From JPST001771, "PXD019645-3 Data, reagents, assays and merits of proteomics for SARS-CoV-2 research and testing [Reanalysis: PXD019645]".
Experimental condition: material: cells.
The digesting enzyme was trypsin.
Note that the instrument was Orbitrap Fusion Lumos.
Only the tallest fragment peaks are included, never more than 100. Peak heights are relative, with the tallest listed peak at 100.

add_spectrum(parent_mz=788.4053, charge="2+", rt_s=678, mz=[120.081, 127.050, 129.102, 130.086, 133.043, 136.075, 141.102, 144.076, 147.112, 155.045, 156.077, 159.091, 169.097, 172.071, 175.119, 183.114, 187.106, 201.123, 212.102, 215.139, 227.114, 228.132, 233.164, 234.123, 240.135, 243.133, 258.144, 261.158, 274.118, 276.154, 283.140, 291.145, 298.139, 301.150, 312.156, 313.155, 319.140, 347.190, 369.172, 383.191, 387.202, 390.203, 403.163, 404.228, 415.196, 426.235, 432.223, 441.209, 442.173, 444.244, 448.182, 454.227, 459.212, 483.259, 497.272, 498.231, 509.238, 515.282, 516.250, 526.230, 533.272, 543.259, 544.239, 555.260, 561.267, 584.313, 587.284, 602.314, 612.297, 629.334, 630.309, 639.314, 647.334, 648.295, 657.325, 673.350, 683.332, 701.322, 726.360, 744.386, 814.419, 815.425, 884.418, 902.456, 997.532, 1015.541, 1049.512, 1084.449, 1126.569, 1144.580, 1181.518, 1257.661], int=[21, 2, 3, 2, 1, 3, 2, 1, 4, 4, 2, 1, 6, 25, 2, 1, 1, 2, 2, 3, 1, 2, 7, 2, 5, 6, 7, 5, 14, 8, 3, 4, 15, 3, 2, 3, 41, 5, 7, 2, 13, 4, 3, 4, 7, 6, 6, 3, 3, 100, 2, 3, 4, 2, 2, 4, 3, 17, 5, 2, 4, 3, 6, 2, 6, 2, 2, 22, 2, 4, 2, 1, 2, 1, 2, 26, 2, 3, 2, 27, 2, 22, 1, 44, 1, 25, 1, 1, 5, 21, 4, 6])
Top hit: GNFLELSAAASAPAEK (99%)
Chemical formula: C69H110N18O24; Precursor mass error: +1.3 ppm; Matched intensity: 81%; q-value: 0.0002; Observed mass: 1574.796 Da
Peaks accounted for:
147.112	y1
276.154	y2
347.190	y3
444.244	y4
515.282	y5
602.314	y6
673.350	y7
744.386	y8
815.425	y9
902.456	y10
1015.541	y11
1144.580	y12
1257.661	y13
629.334	y13²⁺
172.071	b2
319.140	b3
432.223	b4
561.267	b5
129.102	y1-H2O
130.086	y1-NH3
258.144	y2-H2O
426.235	y4-H2O
497.272	y5-H2O
997.532	y11-H2O
1126.569	y12-H2O
155.045	b2-NH3
415.196	b4-NH3
543.259	b5-H2O
544.239	b5-NH3
657.325	b6-NH3
144.076	a2
291.145	a3
404.228	a4
533.272	a5
141.102	internal AP-CO
169.097	internal AP
183.114	internal LS-H2O
201.123	internal LS
215.139	internal LE-CO
233.164	internal FL-CO
240.135	internal APA
243.133	internal LE
261.158	internal FL
298.139	internal PAE
301.150	internal SAAA
390.203	internal FLE
120.081	immonium F